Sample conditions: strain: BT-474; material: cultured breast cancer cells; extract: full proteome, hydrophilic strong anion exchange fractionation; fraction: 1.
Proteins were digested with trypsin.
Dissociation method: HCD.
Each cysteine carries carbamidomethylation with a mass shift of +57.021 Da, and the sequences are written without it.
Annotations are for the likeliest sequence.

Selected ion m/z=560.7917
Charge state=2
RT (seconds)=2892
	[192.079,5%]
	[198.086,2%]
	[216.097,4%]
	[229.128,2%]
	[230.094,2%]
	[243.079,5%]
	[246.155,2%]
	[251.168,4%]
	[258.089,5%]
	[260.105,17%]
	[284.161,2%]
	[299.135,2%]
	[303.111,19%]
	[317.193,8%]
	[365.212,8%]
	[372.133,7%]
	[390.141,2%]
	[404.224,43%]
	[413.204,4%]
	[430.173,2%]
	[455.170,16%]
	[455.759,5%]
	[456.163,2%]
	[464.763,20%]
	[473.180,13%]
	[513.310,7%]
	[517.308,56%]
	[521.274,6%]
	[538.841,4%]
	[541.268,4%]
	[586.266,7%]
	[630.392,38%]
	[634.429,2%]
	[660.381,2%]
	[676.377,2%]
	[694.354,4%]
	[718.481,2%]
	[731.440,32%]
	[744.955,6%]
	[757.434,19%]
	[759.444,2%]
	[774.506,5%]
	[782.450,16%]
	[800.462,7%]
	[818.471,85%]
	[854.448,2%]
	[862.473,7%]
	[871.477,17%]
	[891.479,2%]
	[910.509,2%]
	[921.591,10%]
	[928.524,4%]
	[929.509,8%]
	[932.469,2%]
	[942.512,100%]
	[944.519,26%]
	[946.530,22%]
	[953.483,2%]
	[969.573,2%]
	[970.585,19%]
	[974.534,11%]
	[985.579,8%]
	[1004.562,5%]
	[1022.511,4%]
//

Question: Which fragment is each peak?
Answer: y2 = 246.155; y3 = 317.193; y4 = 404.224; y5 = 517.308; y6 = 630.392; y7 = 731.440; y8 = 818.471; y9 = 946.530; b2 = 303.111; b3 = 390.141; y2-NH3 = 229.128; y8-H2O = 800.462; y9-H2O = 928.524; y9-NH3 = 929.509; y9-H2O++ = 464.763; b3-H2O = 372.133; b4-H2O = 473.180; b5-H2O = 586.266; QS-H2O internal = 198.086; QS internal = 216.097

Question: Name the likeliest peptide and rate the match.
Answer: [+43.0058]-MQSTLISAAR (99%)